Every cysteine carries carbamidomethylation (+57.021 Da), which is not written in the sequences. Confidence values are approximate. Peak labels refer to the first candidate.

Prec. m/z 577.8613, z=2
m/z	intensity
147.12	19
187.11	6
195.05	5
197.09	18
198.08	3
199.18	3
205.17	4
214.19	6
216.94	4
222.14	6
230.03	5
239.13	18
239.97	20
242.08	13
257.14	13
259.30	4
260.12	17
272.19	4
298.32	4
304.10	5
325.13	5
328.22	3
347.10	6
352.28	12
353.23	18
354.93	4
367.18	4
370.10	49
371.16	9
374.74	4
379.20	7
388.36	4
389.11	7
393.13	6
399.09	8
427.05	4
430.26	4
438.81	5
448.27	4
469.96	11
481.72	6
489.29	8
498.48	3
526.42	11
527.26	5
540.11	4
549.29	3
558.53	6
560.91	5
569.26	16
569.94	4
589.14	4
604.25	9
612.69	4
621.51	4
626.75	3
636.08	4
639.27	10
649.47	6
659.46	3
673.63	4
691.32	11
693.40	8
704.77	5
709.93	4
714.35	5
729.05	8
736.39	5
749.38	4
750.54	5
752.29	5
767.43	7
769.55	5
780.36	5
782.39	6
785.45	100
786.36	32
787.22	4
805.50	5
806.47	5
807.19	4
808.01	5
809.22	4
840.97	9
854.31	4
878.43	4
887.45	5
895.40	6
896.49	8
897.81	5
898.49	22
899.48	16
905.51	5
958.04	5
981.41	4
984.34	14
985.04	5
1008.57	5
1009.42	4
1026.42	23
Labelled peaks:
785.45: y7
370.10: b3
786.36: y7 isotope
1026.42: y9
898.49: y8
239.97: b2-NH3
147.12: y1
353.23: b3-NH3
239.13: b2-H2O
260.12: y2
899.48: y8 isotope
257.14: b2
242.08: y2-H2O
352.28: b3-H2O
767.43: y7-H2O
389.11: y3
895.40: b8
749.38: b7-NH3
878.43: b8-NH3
549.29: b5-NH3
What it could be:
* KQIPVTVELK	99%
Mods: none; Calculated mass: 1153.7071 Da; Organism: Filifactor alocis; Neutral mass: 1153.708 Da; Residues whose order the peaks leave open: P4-V7

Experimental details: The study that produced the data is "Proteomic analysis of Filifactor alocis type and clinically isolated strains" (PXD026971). Species sampled: Filifactor alocis. Sample details: material: cells; medium: fastidious anaerobe agar; time: 3 days; extract: tryptic digest (PreOmics iST). Enzyme: trypsin. Acquisition: HCD on Orbitrap Fusion. Low-resolution MS/MS; allow 0.5 m/z on fragment masses.